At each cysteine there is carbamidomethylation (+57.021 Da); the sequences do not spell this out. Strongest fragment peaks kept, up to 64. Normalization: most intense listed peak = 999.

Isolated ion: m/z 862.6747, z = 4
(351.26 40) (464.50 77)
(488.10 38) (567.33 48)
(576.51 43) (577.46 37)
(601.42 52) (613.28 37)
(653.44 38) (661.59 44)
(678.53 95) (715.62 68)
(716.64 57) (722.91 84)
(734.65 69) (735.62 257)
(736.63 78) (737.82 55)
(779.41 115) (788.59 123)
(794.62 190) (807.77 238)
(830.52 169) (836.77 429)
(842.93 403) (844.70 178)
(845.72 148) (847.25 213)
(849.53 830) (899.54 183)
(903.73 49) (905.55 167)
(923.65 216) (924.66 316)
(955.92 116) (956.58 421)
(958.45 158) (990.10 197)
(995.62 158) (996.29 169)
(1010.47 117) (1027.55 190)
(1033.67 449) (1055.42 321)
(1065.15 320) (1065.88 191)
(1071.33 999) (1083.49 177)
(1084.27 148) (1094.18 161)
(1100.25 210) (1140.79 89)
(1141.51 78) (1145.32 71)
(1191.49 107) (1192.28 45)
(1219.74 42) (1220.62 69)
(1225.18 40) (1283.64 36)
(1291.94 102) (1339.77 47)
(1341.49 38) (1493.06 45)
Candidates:
- K[+4.0251]EAESCDCLQGFQLTHSLGGGTGSGMGTLLISK[+4.0251], probability 65%
- K[+4.0251]EAESCDCLQGFQLTHSLGGGTGSGMGTLLLSK[+4.0251], probability 30%
These differ only by I and L, which have the same mass.
Observed mass: 3446.670 Da
What each peak is for the first candidate: y3 = 351.26, y4 = 464.50, y6 = 678.53, y22^3 or b19^3 = 722.91, y7 = 735.62, y7 isotope = 736.63, b13^2 = 779.41, b22^3 = 794.62, y8-NH3 = 849.53, y9-H2O = 905.55, y9 = 923.65, b29^3 = 995.62, y29^3 = 996.29, y10 or y21^2 = 1010.47, b18^2 = 1055.42, b31^3 = 1071.33, b19^2 or y22^2 = 1083.49, b21^2 = 1140.79, b22^2 = 1191.49, b23^2 = 1219.74, b25^2 = 1291.94, y15 = 1339.77

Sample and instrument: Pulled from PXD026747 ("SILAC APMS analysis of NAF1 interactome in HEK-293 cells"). This one is from Homo sapiens. Sample details: strain: Flp-In T-REx 293; material: cells; time: 3 h induction. Proteins were subjected to digestion with trypsin. Instrument: LTQ Orbitrap Elite. Expect fragment mass errors of up to 0.5 m/z.